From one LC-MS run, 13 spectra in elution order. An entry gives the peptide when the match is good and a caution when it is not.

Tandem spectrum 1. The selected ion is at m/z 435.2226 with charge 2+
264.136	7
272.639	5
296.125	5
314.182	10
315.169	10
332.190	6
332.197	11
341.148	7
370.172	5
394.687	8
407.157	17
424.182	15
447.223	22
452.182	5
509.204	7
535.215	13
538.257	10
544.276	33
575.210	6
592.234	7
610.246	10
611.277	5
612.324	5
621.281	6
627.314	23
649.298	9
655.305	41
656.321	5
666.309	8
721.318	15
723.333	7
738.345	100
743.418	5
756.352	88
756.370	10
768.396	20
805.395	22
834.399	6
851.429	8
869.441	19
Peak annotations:
332.190 y3 +QGK
447.223 y4 +D
544.276 y5 +P
272.639 y5(2+)
627.314 y6 +T(-h2o)
756.352 y7 +E
538.257 b5
666.309 b6 +Q
723.333 b7 +G
314.182 y3-H2O
315.169 y3-NH3
738.345 y7-H2O
370.172 y7-NH3(2+)
869.441 prec
296.125 internal-T(-h2o)PD
341.148 internal-PDQ
424.182 internal-T(-h2o)PDQ
Call: LET(-h2o)PDQGK
Confidence: probable, 85%
Monoisotopic mass: 868.4290 Da; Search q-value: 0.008; From protein: Internal (Core) protein (A0A6M4B765)

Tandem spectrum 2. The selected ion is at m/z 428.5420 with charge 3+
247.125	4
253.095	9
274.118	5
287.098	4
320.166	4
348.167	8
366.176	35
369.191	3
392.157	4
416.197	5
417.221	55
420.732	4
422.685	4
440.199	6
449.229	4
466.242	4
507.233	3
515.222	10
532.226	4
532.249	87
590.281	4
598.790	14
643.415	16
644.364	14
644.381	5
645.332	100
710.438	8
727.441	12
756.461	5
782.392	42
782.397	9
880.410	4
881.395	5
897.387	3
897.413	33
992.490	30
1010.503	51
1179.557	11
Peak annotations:
417.221 y4
532.249 y5 +N(deam)
645.332 y6 +L
782.392 y7 +H
897.413 y8 +D
1010.503 y9 +I
598.790 y10(2+) +W
274.118 b2 +SW
515.222 y5-NH3
992.490 y9-H2O
1179.557 y10-NH3
590.281 y10-NH3(2+)
369.191 b3-H2O
253.095 internal-DH
287.098 internal-N(deam)GN
366.176 internal-IDH
Call: SWIDHLN(deam)GNAR
Confidence: secure, 99%
Monoisotopic mass: 1282.6054 Da; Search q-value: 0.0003

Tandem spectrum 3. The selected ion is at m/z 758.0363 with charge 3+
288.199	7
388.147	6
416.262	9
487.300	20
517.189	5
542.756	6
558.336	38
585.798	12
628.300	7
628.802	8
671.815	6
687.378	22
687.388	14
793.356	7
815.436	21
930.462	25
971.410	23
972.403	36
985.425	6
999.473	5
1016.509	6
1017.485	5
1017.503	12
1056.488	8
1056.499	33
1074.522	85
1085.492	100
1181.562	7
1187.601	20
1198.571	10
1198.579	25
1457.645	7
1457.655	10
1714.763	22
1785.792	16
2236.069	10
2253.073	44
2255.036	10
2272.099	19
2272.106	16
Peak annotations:
288.199 y2 +LR
416.262 y3 +Q
487.300 y4 +A
558.336 y5 +A
687.378 y6 +E
815.436 y7 +Q
930.462 y8 +D
1017.503 y9 +S
1074.522 y10 +G
1187.601 y11 +I
972.403 b8
1085.492 b9 +L
1198.571 b10 +I
628.300 b11(2+) +G
671.815 b12(2+) +S
1457.655 b13 +D
793.356 b14(2+) +Q
1714.763 b15 +E
1785.792 b16 +A
999.473 y9-H2O
1056.499 y10-H2O
585.798 y11-NH3(2+)
388.147 internal-GSDQ
628.802 b11(2+) iso1
Call: VYVHDENN(deam)LIGSDQEAAQLR
Confidence: uncertain, 55%
Next best: VYVHDEN(deam)NLIGSDQEAAQLR (outside chance, 35%)
The doubt is over which residue is modified.

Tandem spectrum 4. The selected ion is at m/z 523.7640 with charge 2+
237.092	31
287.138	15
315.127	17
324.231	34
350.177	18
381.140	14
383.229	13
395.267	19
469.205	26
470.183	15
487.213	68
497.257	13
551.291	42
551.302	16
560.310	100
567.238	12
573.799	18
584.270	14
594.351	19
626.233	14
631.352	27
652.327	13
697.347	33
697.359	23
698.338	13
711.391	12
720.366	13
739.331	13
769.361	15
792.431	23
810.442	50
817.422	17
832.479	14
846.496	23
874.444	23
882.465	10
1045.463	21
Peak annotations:
237.092 y2 +AM(ox)
350.177 y3 +L
560.310 y5 +PL
631.352 y6 +A
874.444 y8 +NE
287.138 b3 +TAN
487.213 b5 +EA
584.270 b6 +P
697.347 b7 +L
810.442 b8 +L
469.205 b5-H2O
470.183 b5-NH3
567.238 b6-NH3
792.431 b8-H2O
324.231 internal-PLL
395.267 internal-APLL
Call: TANEAPLLAM(ox)
Confidence: secure, 99%
Monoisotopic mass: 1045.5114 Da; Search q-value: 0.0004; From protein: Uncharacterized protein (A0A6M4B9T0)

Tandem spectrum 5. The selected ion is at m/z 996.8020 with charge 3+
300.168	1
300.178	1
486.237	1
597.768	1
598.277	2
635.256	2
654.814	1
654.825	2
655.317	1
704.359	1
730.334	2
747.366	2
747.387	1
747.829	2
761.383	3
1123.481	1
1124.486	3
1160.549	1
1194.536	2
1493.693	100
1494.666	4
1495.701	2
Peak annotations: -
Call: unidentified

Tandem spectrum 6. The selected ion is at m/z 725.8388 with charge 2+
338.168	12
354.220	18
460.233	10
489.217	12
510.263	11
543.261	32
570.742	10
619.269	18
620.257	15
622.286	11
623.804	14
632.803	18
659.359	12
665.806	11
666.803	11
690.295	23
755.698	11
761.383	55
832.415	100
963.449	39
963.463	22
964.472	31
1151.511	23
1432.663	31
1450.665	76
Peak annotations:
761.383 y7
832.415 y8 +A
963.463 y9 +M
1151.511 y11 +GM
632.803 y12(2+) +L
619.269 b6
690.295 b7 +A
623.804 y12-H2O(2+)
1450.665 prec
Call: GELGMMAGTLEEGR
Confidence: uncertain, 40%

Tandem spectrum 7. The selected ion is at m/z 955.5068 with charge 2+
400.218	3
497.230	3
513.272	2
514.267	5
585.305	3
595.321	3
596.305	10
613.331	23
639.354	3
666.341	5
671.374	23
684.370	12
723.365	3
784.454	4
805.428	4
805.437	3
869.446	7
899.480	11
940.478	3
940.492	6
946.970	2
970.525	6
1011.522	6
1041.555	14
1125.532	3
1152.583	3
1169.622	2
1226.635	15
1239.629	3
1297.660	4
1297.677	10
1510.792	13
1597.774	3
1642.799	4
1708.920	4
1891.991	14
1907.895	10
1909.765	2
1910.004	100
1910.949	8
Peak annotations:
671.374 y7
784.454 y8 +L
899.480 y9 +D
970.525 y10 +A
1041.555 y11 +A
1169.622 y12 +Q
585.305 y12(2+)
1226.635 y13 +G
1297.677 y14 +A
1510.792 y16 +NV
805.428 y17(2+) +V
1708.920 y18 +V
400.218 b4
514.267 b5 +N
613.331 b6 +V
684.370 b7 +A
869.446 b9 +GQ
940.478 b10 +A
1011.522 b11 +A
1239.629 b13 +DL
1152.583 y12-NH3
497.230 b5-NH3
595.321 b6-H2O
596.305 b6-NH3
1910.004 prec
Call: SNVVNVAGQAADLPDAAVAK
Confidence: secure, 99%
Monoisotopic mass: 1908.9905 Da; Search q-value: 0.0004; From protein: Uncharacterized protein (A0A6M4B9K2)

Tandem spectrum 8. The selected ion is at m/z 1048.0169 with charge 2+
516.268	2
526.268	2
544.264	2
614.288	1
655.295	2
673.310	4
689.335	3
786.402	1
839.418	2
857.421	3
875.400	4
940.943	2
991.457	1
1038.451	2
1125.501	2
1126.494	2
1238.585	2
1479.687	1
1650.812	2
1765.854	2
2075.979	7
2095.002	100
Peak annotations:
526.268 y4
689.335 y5 +Y
875.400 y7 +GE
1038.451 y8 +Y
1125.501 y9 +S
1238.585 y10 +L
1650.812 y14
1765.854 y15 +D
940.943 y16(2+) +D
991.457 y17(2+) +T
544.264 b5
673.310 b6 +E
786.402 b7 +L
857.421 b8 +A
655.295 b6-H2O
839.418 b8-H2O
516.268 a5
2095.002 prec
Call: LTDDVELALSYGEYHDVR
Confidence: probable, 90%
Monoisotopic mass: 2093.9906 Da; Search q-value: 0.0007

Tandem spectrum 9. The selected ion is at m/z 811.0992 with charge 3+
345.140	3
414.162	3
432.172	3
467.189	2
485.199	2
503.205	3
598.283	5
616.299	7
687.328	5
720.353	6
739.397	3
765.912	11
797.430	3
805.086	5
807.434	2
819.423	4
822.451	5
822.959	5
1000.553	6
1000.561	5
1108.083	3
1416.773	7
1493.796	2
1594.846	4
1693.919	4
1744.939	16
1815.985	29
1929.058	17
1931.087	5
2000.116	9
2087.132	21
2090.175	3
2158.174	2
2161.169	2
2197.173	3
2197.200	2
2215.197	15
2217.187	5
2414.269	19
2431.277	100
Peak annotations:
720.353 y6
819.423 y7 +V
1416.773 y12
765.912 y13(2+) +N
822.451 y14(2+) +I
1744.939 y15 +T
1815.985 y16 +A
1929.058 y17 +L
2000.116 y18 +A
1000.553 y18(2+)
2087.132 y19 +S
2158.174 y20 +A
2215.197 y21 +G
1108.083 y21(2+)
345.140 b4
432.172 b5 +S
503.205 b6 +A
616.299 b7 +L
687.328 b8 +A
2197.173 y21-H2O
414.162 b5-H2O
485.199 b6-H2O
598.283 b7-H2O
1493.796 b15-H2O
1594.846 b16-H2O
1693.919 b17-H2O
805.086 prec-H2O(3+)
2431.277 prec
822.959 y14(2+) iso1
Call: SEGASALATINPLK(cam)TTVEESLSR
Confidence: favoured, 70%

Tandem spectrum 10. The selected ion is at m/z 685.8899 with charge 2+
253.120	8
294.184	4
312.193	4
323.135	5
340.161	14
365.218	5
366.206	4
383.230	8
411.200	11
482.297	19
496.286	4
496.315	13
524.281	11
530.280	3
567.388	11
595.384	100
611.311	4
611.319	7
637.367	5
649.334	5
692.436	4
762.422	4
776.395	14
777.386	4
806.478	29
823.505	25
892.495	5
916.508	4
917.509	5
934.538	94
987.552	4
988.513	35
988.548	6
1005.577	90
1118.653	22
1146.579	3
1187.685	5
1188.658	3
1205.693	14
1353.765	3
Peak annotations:
253.120 y2 +SF
366.206 y3 +I
776.395 y7
496.315 b5
595.384 b6 +V
692.436 b7 +P
806.478 b8 +N
934.538 b9 +Q
1005.577 b10 +A
1118.653 b11 +I
1205.693 b12 +S
917.509 b9-NH3
988.548 b10-NH3
1187.685 b12-H2O
1188.658 b12-NH3
567.388 a6
294.184 internal-PLT-H2O
312.193 internal-PLT
340.161 internal-PNQ
383.230 internal-PLTA
411.200 internal-PNQA
482.297 internal-PLTAV
524.281 internal-PNQAI
611.319 internal-PNQAIS
Call: IPLTAVPNQAISF
Confidence: probable, 95%
Monoisotopic mass: 1369.7606 Da; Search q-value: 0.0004; From protein: Cyanophage baseplate Pam3 plug gp18 domain-containing protein (A0A6M4B9Y7)

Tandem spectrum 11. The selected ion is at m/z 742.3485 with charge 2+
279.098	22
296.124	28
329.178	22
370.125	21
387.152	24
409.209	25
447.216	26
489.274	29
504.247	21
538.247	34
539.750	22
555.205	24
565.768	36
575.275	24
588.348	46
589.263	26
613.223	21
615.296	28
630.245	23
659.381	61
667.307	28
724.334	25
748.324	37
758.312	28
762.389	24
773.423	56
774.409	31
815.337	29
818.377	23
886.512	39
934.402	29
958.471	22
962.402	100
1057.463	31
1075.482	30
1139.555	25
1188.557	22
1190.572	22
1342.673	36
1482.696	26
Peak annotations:
296.124 y2 +NY
409.209 y3 +L
387.152 b3 +QEE
630.245 b5 +WG
758.312 b6 +Q
815.337 b7 +G
962.402 b8 +F
1075.482 b9 +I
1188.557 b10 +L
279.098 y2-NH3
370.125 b3-NH3
613.223 b5-NH3
1057.463 b9-H2O
934.402 a8
Call: QEEWGQGFILNY
Confidence: secure, 99%
Monoisotopic mass: 1482.6779 Da; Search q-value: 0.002

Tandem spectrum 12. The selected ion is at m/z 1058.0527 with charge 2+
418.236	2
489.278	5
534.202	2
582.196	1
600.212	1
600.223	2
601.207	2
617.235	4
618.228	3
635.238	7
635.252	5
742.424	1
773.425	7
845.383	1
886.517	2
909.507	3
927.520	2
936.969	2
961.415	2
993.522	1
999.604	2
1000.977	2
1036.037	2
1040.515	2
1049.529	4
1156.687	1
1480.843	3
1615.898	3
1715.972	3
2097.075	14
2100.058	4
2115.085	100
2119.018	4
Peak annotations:
418.236 y4
489.278 y5 +A
773.425 y8 +NAV
886.517 y9 +I
999.604 y10 +L
1480.843 y15
927.520 y19(2+)
534.202 b5
635.252 b6 +T
845.383 b8 +PI
617.235 b6-H2O
618.228 b6-NH3
1049.529 prec-NH3(2+)
2115.085 prec
Call: TC(cam)TNGTPIDGVLINAVASVGR
Confidence: probable, 90%
Monoisotopic mass: 2114.0790 Da; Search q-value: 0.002; From protein: Tail fiber protein (A0A6M4B9N9)

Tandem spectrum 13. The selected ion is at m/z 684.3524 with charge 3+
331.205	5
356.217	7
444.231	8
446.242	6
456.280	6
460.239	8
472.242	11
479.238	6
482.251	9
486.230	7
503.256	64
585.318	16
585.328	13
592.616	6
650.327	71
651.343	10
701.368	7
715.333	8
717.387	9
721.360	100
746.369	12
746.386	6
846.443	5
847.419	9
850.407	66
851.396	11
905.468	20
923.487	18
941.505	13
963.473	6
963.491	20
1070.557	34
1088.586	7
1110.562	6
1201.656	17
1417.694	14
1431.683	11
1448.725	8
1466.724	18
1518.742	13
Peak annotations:
331.205 y3 +GVR
446.242 y4 +N(deam)
503.256 y5 +G
650.327 y6 +F
721.360 y7 +A
850.407 y8 +E
963.491 y9 +L
482.251 y9(2+)
1110.562 y10 +F
1466.724 y14
356.217 b3 +ELI
585.328 b6 +GAT
941.505 b10
1201.656 b12 +FL
486.230 y5-NH3
1448.725 y14-H2O
923.487 b10-H2O
1070.557 b11-H2O
Call: ELIGATPASTFLEAFGN(deam)GVR
Confidence: secure, 98%
Monoisotopic mass: 2050.0371 Da; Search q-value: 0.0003

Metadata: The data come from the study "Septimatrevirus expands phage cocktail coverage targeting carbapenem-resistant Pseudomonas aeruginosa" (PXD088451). Septimatrevirus and Pbunavirus phages were isolated and characterized for host range against carbapenem-resistant Pseudomonas aeruginosa, cytotoxicity and cocktail stability. Proteomics was used to characterize a purified phage preparation (virion proteins); a single run is deposited. Proteins extracted in SDT buffer at 95°C, FASP digestion with trypsin, peptides extracted with formic acid/acetonitrile into PEG-preloaded vials; nanoLC (RSLC, 2-column, 108 min) DDA on timsTOF HT. Digest: trypsin. The instrument was timsTOF HT.